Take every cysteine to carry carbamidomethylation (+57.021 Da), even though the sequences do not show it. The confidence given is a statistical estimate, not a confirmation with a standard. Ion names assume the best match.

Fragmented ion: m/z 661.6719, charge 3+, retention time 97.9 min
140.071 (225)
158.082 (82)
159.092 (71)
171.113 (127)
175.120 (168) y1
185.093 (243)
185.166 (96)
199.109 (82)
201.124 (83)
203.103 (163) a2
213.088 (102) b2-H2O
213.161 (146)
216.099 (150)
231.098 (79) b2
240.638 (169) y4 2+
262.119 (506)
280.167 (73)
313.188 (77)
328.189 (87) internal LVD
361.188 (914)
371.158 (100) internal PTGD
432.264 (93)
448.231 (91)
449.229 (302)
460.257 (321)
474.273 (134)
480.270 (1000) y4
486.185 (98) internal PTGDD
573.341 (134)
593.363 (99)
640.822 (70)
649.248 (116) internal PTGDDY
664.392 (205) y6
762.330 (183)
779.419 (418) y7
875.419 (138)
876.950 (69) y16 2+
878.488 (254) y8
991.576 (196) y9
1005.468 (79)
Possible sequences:
#1 ETPTGDDYILVDAIPAHR 0.90
PTMs: none
Formula: C87H135N23O30
Monoisotopic mass: 1981.9745 Da
Intensity explained: 42%
Bonds covered: 7 of 17
Protein's organism: Nematostella vectensis

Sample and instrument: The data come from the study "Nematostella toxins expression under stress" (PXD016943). Taxonomy: Nematostella vectensis. Conditions of this sample: material: whole polyps (3 females pooled); strain: North Carolina population; treatment: control (20 °C, normal conditions). Proteolysis was carried out with trypsin. MS2 spectra: HCD, acquired on Q Exactive.